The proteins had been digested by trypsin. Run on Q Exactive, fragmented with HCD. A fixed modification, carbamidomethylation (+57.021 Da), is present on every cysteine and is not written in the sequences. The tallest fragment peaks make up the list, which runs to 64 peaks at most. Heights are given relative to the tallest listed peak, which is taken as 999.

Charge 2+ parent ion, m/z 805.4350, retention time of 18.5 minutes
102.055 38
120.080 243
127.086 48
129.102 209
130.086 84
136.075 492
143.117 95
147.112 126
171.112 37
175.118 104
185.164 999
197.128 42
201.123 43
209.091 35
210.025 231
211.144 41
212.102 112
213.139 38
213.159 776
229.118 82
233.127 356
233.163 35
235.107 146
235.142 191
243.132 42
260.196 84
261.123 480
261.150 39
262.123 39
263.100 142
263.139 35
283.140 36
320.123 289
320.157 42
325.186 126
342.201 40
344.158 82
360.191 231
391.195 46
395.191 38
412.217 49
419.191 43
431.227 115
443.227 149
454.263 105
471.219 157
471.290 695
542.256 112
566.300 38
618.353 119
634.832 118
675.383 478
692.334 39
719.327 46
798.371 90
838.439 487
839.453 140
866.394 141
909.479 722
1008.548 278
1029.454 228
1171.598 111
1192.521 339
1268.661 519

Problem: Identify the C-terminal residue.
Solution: K, that is, lysine.

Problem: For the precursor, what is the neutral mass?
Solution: Multiplying (m/z − 1.00728) by 2 gives a neutral mass of 1608.855 Da.

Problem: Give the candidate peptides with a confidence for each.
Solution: LVEPYVAYGFPNLK, probability 0.99

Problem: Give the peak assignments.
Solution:
E immonium 102.055
F immonium 120.080
y1-H2O 129.102
y1-NH3 130.086
Y immonium 136.075
int. VA-CO 143.117
y1 147.112
int. VA 171.112
a2 185.164
int. VE-CO 201.123
int. PN 212.102
b2 213.159
int. VE 229.118
int. PY-CO 233.127
int. AY 235.107
int. YV-CO 235.142
y2 260.196
int. PY 261.123
int. YV 263.139
int. PNL 325.186
b3 342.201
int. PYV 360.191
int. VAYG 391.195
int. PYVA 431.227
y4-NH3 454.263
y4 471.290
y5 618.353
y11++ 634.832
y6 675.383
y7 838.439
y8 909.479
y9 1008.548
y10 1171.598
y11 1268.661
Likely co-fragmented peptide: DFGVYYFSEDVNR, 2+, precursor 805.86. Ions: y1 175.118, b2 263.100, b3 320.123, b4 419.191, y6 719.327, y7 866.394, y8 1029.454, y9 1192.521